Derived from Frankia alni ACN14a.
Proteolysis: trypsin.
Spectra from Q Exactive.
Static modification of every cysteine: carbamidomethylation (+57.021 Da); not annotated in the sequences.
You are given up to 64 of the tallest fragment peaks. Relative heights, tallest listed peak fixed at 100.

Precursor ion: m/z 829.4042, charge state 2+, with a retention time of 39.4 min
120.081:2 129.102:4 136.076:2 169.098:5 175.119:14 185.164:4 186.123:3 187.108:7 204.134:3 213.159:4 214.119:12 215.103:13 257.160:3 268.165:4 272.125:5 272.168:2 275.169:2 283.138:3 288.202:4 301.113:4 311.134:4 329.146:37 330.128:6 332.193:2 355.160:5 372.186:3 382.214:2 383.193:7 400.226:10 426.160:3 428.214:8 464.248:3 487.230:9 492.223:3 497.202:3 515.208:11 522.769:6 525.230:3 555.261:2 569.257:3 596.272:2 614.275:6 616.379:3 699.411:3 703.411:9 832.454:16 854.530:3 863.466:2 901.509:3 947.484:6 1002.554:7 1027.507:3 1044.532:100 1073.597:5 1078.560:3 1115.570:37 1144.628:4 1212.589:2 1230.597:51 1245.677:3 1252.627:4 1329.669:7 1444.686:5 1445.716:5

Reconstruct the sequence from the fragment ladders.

Precursor record: m/z 829.4042 | charge 2+ | neutral mass 1656.794 Da.

Start at 19.018 (water plus a proton) and follow the y series from the C-terminus:
y1 175.119: +156.101 = R
y2 288.202: +113.083 = L/I
y? 616.379: +328.177 = a stretch that the mass alone does not identify
y? 703.411: +87.032 = S
y? 832.454: +129.043 = E
y? 947.484: +115.030 = D
y? 1044.532: +97.048 = P
y? 1115.570: +71.038 = A
y? 1230.597: +115.027 = D
y? 1329.669: +99.072 = V
y? 1444.686: +115.017 = D
Last y ion to MH+: 213.12 = a gap that fits G + R, or N + V (order open)

b-ion ladder, read starting at the N-terminus, from a single proton (1.007):
b? 214.119: +213.112 = a gap that fits G + R, or N + V (order open)
b? 329.146: +115.027 = D
b? 428.214: +99.068 = V
b? 614.275: +186.061 = a gap that fits W, or A + D, or E + G (order open)

Combined: (213.112 Da)DVDAPDES(328.177 Da)LR. These steps give only the mass of each gap. Mass does not tell L from I, so L stands for either.

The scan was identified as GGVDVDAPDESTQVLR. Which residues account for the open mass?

The gap of 213.112 is GGV, calculated 213.111.
The gap of 328.177 is TQV, calculated 328.175.
Its calculated mass is 1656.795 Da, and the precursor gives 1656.794.

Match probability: 0.99
Identified fragments: 169.098: int. AP | 175.119: y(1) | 185.164: int. VL-CO | 186.123: a(3) | 187.108: int. VD-CO | 213.159: int. VL | 214.119: b(3) | 215.103: int. VD | 272.125: int. GVD | 288.202: y(2) | 311.134: b(4)-H2O | 329.146: b(4) | 330.128: int. DVD | 383.193: int. VDAP | 428.214: b(5) | 522.769: y(9)^2 | 525.230: b(6)-H2O | 596.272: b(7)-H2O | 614.275: b(7) | 616.379: y(5) | 703.411: y(6) | 832.454: y(7) | 947.484: y(8) | 1027.507: y(9)-NH3 | 1044.532: y(9) | 1115.570: y(10) | 1212.589: y(11)-H2O | 1230.597: y(11) | 1329.669: y(12) | 1444.686: y(13)